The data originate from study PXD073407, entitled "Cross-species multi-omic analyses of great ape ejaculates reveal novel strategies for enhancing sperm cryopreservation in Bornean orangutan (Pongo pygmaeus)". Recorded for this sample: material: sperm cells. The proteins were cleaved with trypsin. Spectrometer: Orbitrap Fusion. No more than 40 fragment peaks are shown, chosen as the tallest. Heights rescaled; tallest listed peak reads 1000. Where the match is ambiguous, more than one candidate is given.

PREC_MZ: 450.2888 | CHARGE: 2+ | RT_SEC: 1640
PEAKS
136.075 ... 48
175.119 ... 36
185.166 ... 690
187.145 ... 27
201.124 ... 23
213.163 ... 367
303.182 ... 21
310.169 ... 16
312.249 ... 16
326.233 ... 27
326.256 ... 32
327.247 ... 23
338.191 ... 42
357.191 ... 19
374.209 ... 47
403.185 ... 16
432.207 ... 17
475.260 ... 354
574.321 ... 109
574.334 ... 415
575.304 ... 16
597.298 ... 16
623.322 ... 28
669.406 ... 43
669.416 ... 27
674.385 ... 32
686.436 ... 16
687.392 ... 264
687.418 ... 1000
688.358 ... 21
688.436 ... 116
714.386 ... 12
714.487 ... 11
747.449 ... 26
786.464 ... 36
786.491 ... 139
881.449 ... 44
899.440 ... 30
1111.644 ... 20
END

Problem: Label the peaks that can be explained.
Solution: {"y1 +R": 175.119, "y3 +GA": 303.182, "y4 +A": 374.209, "y5 +T": 475.260, "y6 +V": 574.334, "y7 +I": 687.418, "y8 +V": 786.491, "b2 +IV": 213.163, "y4-17": 357.191, "y7-18": 669.406, "a2": 185.166, "int VT": 201.124}

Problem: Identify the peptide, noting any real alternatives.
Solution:
  IVIVTAGAR (99%)

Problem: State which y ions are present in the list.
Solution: y1, y3, y4, y5, y6, y7 and y8.

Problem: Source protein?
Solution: L-lactate dehydrogenase (CK820_G0005636, A0A2J8P4T8, Pan troglodytes), residues 91 to 99 (other genes whose proteins hold it: 1).

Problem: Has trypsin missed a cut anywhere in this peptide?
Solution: None were missed.